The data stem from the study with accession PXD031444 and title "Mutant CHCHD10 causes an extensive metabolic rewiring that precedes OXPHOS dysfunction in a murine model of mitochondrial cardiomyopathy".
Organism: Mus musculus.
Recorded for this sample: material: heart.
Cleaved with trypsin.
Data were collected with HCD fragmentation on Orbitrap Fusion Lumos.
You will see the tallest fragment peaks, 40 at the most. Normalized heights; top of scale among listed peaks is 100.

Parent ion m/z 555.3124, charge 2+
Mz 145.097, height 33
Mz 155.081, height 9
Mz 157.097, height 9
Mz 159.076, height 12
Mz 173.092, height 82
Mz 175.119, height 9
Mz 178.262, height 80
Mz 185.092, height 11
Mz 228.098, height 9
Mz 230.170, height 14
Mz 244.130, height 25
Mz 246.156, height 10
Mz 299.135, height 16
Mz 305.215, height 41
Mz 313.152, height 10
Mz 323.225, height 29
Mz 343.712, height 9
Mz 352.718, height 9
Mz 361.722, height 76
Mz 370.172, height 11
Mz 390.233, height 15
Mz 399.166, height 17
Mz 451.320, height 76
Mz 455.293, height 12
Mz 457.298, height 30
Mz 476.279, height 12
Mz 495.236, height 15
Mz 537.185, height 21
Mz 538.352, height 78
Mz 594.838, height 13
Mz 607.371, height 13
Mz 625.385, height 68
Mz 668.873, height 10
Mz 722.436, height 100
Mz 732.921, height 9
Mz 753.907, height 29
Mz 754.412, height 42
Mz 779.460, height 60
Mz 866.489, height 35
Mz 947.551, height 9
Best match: TAASGPSSK(tmtpro) - confident
Calculated mass: 1108.6049 Da; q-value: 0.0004; Species: Mus musculus; Precursor neutral mass: 1108.610 Da; Residues the ladder does not order: T1-A2
Explained peaks:
145.097: a2
155.081: b2-18
157.097: int PS-28
159.076: int AS
173.092: b2
185.092: int PS
244.130: b3
305.215: intact tag
313.152: b4-18
352.718: y4-18^2
361.722: y4^2
370.172: b5-18
390.233: y5^2
451.320: y1
538.352: y2
607.371: y3-18
625.385: y3
722.436: y4
779.460: y5
866.489: y6